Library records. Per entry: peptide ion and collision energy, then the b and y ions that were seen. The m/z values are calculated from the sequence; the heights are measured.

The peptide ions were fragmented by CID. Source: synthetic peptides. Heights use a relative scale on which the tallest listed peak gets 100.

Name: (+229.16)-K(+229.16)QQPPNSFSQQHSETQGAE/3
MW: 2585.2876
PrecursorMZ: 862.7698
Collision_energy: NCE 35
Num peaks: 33
358.247 11 b(2)++
404.178 7 y(4)+
422.276 56 b(3)++
470.803 11 b(4)++
505.225 11 y(5)+
576.351 19 b(6)++
587.428 11 b(1)+
619.867 26 b(7)++
634.268 4 y(6)+
693.401 52 b(8)++
715.487 19 b(2)+
718.308 7 y(13)++
721.300 11 y(7)+
736.917 30 b(9)++
775.329 56 y(14)++
800.946 48 b(10)++
843.545 85 b(3)+
864.975 22 b(11)++
872.382 7 y(16)++
933.505 100 b(12)++
977.021 30 b(13)++
986.417 4 y(9)+
1041.542 93 b(14)++
1092.066 33 b(15)++
1151.694 4 b(6)+
1156.095 19 b(16)++
1184.606 7 b(17)++
1201.508 15 y(11)+
1220.125 7 b(18)++
1348.576 4 y(12)+
1385.794 4 b(8)+
1435.608 4 y(13)+
1743.757 11 y(16)+

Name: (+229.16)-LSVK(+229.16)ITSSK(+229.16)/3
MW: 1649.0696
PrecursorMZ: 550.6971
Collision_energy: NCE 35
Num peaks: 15
188.642 3 y(1)++
343.254 23 b(1)+
376.276 15 y(1)+
430.286 21 b(2)+
443.810 64 b(4)++
463.308 18 y(2)+
500.352 44 b(5)++
529.355 18 b(3)+
561.368 26 y(6)++
594.392 15 b(7)++
610.903 10 y(7)++
637.908 8 b(8)++
651.387 41 y(4)+
654.419 100 y(8)++
764.472 18 y(5)+

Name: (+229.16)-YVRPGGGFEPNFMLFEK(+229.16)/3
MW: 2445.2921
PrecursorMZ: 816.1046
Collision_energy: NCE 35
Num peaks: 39
324.705 2 b(3)++
376.276 27 y(1)+
393.234 4 b(1)+
430.253 3 b(6)++
448.759 3 y(5)++
458.764 4 b(7)++
492.302 5 b(2)+
505.318 32 y(2)+
532.298 10 b(8)++
596.819 100 b(9)++
627.841 3 y(8)++
645.346 10 b(10)++
648.403 7 b(3)+
652.387 84 y(3)+
692.363 8 y(9)++
702.367 63 b(11)++
765.471 65 y(4)+
775.901 89 b(12)++
794.408 12 y(11)++
802.477 1 b(5)+
841.422 88 b(13)++
851.429 1 y(13)++
859.499 3 b(6)+
896.511 43 y(5)+
897.964 85 b(14)++
899.955 3 y(14)++
971.498 25 b(15)++
978.006 4 y(15)++
1027.540 11 y(16)++
1036.019 23 b(16)++
1043.580 13 y(6)+
1063.589 5 b(8)+
1157.623 4 y(7)+
1192.631 31 b(9)+
1254.675 36 y(8)+
1383.718 1 y(9)+
1403.727 5 b(11)+
1681.836 2 b(13)+
1794.920 1 b(14)+

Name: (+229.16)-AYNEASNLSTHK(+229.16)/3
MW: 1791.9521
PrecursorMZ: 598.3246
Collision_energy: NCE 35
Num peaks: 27
257.171 40 y(2)++
301.207 5 b(1)+
307.695 16 y(3)++
351.211 23 y(4)++
376.276 86 y(1)+
407.753 11 y(5)++
464.271 18 b(2)+
508.290 12 y(7)++
513.335 100 y(2)+
543.809 14 y(8)++
578.314 22 b(3)+
608.330 1 y(9)++
614.382 59 y(3)+
665.352 22 y(10)++
701.414 100 y(4)+
707.356 58 b(4)+
709.349 19 b(11)++
746.883 7 y(11)++
778.393 40 b(5)+
814.498 10 y(5)+
865.425 26 b(6)+
928.541 4 y(6)+
979.468 51 b(7)+
1015.573 4 y(7)+
1092.552 19 b(8)+
1179.584 10 b(9)+
1280.632 10 b(10)+